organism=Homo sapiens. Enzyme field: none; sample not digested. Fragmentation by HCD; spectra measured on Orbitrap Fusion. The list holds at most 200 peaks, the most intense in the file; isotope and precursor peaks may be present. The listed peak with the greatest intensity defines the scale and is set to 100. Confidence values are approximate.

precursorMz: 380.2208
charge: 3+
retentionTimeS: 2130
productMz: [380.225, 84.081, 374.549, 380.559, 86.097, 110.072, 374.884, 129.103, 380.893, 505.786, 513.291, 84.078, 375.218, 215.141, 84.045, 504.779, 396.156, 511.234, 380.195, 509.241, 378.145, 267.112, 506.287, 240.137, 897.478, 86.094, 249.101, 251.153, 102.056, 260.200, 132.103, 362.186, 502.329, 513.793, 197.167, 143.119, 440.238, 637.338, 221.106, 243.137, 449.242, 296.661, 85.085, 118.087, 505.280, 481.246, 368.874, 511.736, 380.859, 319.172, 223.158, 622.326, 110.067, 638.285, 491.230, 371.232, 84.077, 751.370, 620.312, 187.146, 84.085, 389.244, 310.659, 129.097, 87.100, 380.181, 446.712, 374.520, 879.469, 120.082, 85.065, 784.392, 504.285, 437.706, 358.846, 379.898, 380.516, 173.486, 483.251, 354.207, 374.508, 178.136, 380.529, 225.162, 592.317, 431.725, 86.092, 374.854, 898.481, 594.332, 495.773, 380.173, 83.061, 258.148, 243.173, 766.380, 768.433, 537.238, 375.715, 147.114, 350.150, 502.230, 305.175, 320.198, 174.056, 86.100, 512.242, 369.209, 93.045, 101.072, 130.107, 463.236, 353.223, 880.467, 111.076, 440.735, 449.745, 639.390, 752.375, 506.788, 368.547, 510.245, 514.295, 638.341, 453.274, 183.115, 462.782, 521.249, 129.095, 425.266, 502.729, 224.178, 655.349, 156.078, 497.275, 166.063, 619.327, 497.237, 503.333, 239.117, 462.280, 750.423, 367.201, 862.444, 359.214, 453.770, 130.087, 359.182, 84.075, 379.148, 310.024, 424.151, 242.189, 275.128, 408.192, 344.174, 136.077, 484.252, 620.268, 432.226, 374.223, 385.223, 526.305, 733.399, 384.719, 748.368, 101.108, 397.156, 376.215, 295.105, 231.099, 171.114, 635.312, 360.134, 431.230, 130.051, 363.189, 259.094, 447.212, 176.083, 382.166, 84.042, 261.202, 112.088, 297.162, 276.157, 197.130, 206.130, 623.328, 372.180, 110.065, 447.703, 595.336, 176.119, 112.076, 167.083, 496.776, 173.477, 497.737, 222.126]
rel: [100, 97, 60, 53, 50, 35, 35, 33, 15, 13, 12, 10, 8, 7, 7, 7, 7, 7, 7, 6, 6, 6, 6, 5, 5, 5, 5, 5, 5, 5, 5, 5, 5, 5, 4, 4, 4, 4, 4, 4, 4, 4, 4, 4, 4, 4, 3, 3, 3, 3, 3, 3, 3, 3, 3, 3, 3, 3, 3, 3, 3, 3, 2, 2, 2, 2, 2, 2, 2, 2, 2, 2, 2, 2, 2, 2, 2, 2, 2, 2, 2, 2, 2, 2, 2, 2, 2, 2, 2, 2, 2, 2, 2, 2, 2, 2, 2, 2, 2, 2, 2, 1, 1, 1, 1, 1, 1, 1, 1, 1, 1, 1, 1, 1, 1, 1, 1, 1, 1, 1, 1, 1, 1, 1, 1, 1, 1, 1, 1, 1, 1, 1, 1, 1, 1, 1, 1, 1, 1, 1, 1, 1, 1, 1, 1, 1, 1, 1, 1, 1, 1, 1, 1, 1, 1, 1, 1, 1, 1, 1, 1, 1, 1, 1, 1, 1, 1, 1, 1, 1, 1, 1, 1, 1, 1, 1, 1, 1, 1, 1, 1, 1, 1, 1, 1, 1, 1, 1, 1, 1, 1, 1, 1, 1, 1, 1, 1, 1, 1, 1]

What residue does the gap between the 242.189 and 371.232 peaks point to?
The gap amounts to 129.043; the matching residue is glutamate (E) at residue mass 129.043.

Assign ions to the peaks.
84.045: E-H2O immonium, 84.081: K-NH3 immonium, 85.085: K-NH3 immonium M+1, 86.097: L/I immonium, 87.100: L/I immonium M+1, 101.108: a1, 102.056: E immonium, 110.072: H immonium, 111.076: H immonium M+1, 132.103: y1, 224.178: b2-H2O, 225.162: b2-NH3, 242.189: b2, 243.173: y2-NH3, 260.200: y2, 261.202: y2 M+1, 310.659: b5-NH3++, 319.172: b5++, 320.198: y5++, 353.223: b3-H2O, 354.207: b3-NH3, 362.186: int EHL-H2O, 363.189: int EHL-H2O M+1, 367.201: b6-NH3++, 371.232: b3, 372.180: int LEE, 374.223: precursor-H2O+++, 374.549: precursor-NH3+++, 374.884: precursor-NH3+++ M+1, 375.218: precursor-NH3+++ M+2, 378.145: int EEH-H2O, 379.148: int EEH-H2O M+1, 380.195: int EHL, 380.225: precursor+++, 380.559: precursor+++ M+1, 380.893: precursor+++ M+2, 384.719: y6++, 389.244: y3, 396.156: int EEH, 397.156: int EEH M+1, 431.230: b7-H2O++, 431.725: b7-NH3++, 432.226: b7-NH3++ M+1, 440.238: b7++, 449.242: y7++, 449.745: y7++ M+1, 483.251: b4-NH3, 484.252: b4-NH3 M+1, 495.773: b8-NH3++, 497.275: y8-NH3++, 502.329: y4, 503.333: y4 M+1, 504.285: b8++, 505.786: y8++, 506.287: y8++ M+1, 506.788: y8++ M+2, 509.241: int LEEH, 510.245: int LEEH M+1, 619.327: b5-H2O, 620.312: b5-NH3, 637.338: b5, 638.341: b5 M+1, 639.390: y5, 733.399: b6-NH3, 750.423: b6, 768.433: y6, 862.444: b7-NH3, 879.469: b7, 880.467: b7 M+1, 897.478: y7, 898.481: y7 M+1

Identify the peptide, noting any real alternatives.
KLEEHLEKL, confident

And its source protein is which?
Protein Hook homolog 3 (HOOK3, Q86VS8), residues 547 to 555.

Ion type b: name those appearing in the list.
b2, b3, b5, b6, b7 and b8.

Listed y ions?
y1, y2, y3, y4, y5, y6, y7 and y8.

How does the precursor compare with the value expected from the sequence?
The theoretical value, m/z 380.2204, yields a relative error of +1.0 ppm.